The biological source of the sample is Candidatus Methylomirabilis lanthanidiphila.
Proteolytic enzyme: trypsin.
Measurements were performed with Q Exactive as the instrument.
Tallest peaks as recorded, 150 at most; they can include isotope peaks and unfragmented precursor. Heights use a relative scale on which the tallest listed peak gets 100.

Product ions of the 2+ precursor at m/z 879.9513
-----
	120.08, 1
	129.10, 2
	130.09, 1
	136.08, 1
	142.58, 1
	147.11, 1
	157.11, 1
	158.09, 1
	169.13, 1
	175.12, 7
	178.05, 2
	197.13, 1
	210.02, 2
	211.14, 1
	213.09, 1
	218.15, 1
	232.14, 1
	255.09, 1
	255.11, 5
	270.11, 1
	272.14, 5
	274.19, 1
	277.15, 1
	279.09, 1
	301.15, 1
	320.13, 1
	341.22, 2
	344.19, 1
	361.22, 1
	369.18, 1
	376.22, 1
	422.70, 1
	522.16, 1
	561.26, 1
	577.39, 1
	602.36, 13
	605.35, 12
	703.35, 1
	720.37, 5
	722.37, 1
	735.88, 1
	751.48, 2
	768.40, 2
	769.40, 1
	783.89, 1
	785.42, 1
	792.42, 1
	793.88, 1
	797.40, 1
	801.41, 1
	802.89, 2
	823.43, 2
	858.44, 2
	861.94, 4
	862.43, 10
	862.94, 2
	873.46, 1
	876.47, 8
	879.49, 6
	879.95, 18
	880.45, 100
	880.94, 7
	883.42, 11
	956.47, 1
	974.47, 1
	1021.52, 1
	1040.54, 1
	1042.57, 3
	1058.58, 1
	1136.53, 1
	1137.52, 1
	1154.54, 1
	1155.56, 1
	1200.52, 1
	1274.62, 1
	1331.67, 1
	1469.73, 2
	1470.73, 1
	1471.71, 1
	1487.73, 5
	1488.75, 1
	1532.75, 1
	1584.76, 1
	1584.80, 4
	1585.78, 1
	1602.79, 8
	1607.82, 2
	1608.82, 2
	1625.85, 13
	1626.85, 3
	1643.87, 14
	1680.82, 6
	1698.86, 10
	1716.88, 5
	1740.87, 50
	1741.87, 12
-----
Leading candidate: DRPVTQADRDMISVR [99%]
Modified residues: none | Molecular formula: C71H123N25O25S | Calculated mass: 1757.8843 Da | Precursor error: +2.1 ppm | Share of listed intensity explained: 30% | Cleavages seen: 9 of 14 | Source protein: Nitric-oxide reductase (MELA_02433, A0A564ZL32) | Protein positions: 126-140 | Species: Candidatus Methylomirabilis
Assigned peaks: y1-H2O at 157.11; y1-NH3 at 158.09; y1 at 175.12; b2-NH3 at 255.11; b2 at 272.14; y2 at 274.19; y3-NH3 at 344.19; y3 at 361.22; y5 at 605.35; y6-NH3 at 703.35; y6 at 720.37; y13-NH3 2+ at 735.88; b7 at 768.40; b7 isotope at 769.40; b14-H2O 2+ at 783.89; y7-H2O at 858.44; y7 at 876.47; precursor 2+ at 879.95; b8 at 883.42; y8-NH3 at 974.47; b9-H2O at 1021.52; b10-H2O at 1136.53; b10-NH3 at 1137.52; b10 at 1154.54; y11-NH3 at 1274.62; y13-H2O at 1469.73; y13-H2O isotope at 1470.73; b14 at 1584.80; y14-H2O at 1625.85; y14-H2O isotope at 1626.85; y14 at 1643.87